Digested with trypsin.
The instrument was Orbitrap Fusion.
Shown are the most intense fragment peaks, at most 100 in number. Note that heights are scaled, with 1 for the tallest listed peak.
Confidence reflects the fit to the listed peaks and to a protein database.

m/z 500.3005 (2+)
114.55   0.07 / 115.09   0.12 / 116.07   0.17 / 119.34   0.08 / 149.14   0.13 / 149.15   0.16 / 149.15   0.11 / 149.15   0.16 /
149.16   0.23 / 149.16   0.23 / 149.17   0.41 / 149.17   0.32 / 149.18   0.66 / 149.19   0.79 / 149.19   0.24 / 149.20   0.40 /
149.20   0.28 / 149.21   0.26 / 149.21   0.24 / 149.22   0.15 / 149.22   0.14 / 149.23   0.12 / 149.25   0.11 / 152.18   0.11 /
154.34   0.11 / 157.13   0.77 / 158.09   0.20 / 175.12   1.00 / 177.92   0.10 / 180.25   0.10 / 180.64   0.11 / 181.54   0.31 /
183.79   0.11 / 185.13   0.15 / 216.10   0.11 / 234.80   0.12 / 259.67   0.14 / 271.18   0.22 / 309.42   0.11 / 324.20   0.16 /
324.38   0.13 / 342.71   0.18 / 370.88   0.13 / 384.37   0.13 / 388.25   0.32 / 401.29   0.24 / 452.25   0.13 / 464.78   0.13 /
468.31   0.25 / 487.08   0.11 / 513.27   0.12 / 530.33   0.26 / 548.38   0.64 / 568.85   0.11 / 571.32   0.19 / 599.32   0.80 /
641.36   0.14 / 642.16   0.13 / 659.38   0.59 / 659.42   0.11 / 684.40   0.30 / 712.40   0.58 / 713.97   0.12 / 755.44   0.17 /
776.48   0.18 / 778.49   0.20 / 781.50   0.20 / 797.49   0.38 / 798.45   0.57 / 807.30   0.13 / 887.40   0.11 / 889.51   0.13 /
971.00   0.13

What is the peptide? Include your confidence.
AIREELLR
Assignment confidence: firm, 99%

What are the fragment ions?
  175.12 y1
  401.29 y3
  530.33 y4
  659.38 y5
  464.78 y7^2
  185.13 b2
  599.32 b5
  712.40 b6
  158.09 y1-NH3
  271.18 y2-NH3
  641.36 y5-H2O
  798.45 y6-NH3
  324.20 b3-NH3
  157.13 a2
  571.32 a5
  684.40 a6

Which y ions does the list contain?
y1, y3, y4, y5 and y7.